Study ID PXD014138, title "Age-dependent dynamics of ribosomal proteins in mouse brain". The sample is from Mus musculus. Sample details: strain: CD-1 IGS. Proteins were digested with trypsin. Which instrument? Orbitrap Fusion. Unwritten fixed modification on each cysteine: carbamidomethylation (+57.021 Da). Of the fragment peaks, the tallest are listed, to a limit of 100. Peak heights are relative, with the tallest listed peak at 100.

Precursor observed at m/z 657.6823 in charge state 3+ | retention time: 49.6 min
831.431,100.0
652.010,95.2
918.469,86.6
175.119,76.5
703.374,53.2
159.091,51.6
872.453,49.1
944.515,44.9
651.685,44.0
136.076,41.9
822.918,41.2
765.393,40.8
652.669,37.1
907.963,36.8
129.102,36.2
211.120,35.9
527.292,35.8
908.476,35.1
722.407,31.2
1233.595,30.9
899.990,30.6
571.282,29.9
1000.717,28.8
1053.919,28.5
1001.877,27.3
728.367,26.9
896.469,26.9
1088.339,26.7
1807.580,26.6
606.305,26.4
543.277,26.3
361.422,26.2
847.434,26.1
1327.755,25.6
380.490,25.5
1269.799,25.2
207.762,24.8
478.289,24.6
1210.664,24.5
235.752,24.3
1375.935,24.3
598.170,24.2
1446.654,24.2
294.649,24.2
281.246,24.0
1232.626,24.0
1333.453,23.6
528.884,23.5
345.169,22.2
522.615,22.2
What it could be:
* ARVDEYLAWQHTGLRR	0.99
Modified residues: none | Formula: C87H135N29O24 | Calculated monoisotopic mass: 1970.0235 Da | Error: +0.8 ppm | Intensity explained: 40% | Backbone bonds with an ion: 8 of 15 | Source protein: Glutathione S-transferase theta-1 (Gstt1, Q64471) | Position in protein: 93-108 | Taxon: Mus musculus | Residues whose order the peaks leave open: A1-R2, Y6-L7, W9-Q10, H11-R15
Assignments:
136.08 → Imm-Y
159.09 → Imm-W
175.12 → y(1)
211.12 → b(2)-NH3
527.29 → y(8)(2+)
571.28 → b(5)
651.69 → precursor-H2O(3+)
652.01 → precursor-NH3(3+)
722.41 → y(6)-NH3
765.39 → y(12)(2+)
822.92 → y(13)(2+)
847.43 → b(7)
872.45 → y(14)(2+)
918.47 → b(8)
1232.63 → b(10)